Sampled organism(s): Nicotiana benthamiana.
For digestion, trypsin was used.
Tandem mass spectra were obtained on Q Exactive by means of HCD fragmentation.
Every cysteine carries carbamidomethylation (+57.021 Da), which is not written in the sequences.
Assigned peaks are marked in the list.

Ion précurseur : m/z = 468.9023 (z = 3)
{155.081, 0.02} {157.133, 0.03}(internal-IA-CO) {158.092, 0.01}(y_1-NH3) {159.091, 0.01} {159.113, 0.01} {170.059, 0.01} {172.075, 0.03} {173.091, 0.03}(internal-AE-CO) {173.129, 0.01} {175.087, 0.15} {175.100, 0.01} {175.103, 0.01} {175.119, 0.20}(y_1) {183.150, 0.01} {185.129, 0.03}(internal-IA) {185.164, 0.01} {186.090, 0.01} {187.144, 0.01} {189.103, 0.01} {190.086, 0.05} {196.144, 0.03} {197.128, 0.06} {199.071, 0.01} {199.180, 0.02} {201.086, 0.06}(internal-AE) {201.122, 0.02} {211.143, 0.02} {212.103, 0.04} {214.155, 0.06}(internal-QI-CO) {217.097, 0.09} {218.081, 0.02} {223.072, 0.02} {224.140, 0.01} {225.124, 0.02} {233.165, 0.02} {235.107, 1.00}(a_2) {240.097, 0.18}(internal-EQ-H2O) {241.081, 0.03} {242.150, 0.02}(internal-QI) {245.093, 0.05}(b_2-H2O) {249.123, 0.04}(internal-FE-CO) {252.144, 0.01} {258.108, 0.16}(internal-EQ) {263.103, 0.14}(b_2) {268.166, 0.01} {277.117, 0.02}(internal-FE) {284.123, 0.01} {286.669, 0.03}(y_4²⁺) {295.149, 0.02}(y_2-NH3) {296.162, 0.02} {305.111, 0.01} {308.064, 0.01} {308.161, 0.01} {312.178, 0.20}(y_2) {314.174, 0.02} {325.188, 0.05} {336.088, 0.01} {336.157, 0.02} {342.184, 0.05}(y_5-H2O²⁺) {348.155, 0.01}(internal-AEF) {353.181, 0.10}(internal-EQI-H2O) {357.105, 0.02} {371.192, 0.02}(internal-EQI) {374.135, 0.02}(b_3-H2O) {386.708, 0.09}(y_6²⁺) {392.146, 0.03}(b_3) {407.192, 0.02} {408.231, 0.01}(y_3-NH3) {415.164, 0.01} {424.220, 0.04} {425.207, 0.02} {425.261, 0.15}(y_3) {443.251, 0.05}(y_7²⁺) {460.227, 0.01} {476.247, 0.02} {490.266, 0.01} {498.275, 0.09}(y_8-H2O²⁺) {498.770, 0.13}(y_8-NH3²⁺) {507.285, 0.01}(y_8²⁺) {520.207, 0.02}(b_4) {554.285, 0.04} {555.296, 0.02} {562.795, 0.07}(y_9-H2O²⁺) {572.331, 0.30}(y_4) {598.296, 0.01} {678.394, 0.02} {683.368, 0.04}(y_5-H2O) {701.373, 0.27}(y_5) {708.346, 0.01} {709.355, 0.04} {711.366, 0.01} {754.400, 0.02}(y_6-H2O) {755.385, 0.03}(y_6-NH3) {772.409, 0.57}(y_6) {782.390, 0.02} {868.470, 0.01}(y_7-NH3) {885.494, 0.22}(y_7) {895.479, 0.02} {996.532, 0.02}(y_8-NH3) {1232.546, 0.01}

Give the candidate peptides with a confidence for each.
DFEQIAEFLHR
Confidence: very strong, 99%

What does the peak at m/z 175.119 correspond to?
The m/z 175.119 peak is y_1, meaning the last residue (R), charge 1+.

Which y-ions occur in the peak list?
y1, y2, y3, y4, y5, y6, y7 and y8.

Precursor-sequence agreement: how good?
Referenced to the computed m/z of 468.9017, the error is +1.2 ppm.